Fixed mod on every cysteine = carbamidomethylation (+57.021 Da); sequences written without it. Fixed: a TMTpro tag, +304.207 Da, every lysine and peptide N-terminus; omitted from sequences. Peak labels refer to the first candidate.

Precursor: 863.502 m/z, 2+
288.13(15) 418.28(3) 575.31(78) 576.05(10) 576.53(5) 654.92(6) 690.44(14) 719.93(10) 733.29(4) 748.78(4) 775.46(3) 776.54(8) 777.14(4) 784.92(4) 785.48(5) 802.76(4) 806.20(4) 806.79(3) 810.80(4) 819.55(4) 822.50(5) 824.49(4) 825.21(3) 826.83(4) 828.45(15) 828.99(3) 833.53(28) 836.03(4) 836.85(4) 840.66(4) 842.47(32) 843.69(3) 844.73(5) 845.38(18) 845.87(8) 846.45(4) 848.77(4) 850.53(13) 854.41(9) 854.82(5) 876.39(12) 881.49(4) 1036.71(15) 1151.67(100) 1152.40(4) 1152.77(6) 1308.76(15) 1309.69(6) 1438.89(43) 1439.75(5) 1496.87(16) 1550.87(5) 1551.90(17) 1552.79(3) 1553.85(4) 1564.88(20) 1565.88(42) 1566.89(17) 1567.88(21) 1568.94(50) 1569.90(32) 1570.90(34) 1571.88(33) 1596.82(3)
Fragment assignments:
m/z 288.13: y2
m/z 418.28: b1
m/z 575.31: y5
m/z 654.92: y9^2
m/z 690.44: y6
m/z 719.93: b8^2
m/z 776.54: b9^2
m/z 822.50: a2
m/z 833.53: b2-17
m/z 850.53: b2
m/z 854.41: precursor-18^2
m/z 876.39: y8
m/z 1036.71: b4
m/z 1151.67: b5
m/z 1308.76: y9
m/z 1438.89: b8
m/z 1439.75: b8+i
m/z 1551.90: b9
m/z 1552.79: b9+i
Proposed sequence: LKGEDSAEIR, probability 99%
Modified residues: only the fixed ones
Molecular formula: C62[13C]14H130N16[15N]4O24
Share of listed intensity explained: 46%
Cleavages seen: 6 of 9
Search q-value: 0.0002
From protein: Chaperone protein DnaK (dnaK, A0A291QBS4)
Location: 547-556
Order not shown by the fragments: G3-E4, S6-E8

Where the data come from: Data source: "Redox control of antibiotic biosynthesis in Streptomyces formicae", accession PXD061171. The sample material stems from Streptomyces formicae. Sample conditions: material: whole-cell biomass; medium: SFM agar; time: 5 days growth. The peptides result from digestion with trypsin. MS/MS on Orbitrap Eclipse, fragmentation by CID. Expect fragment mass errors of up to 0.5 m/z.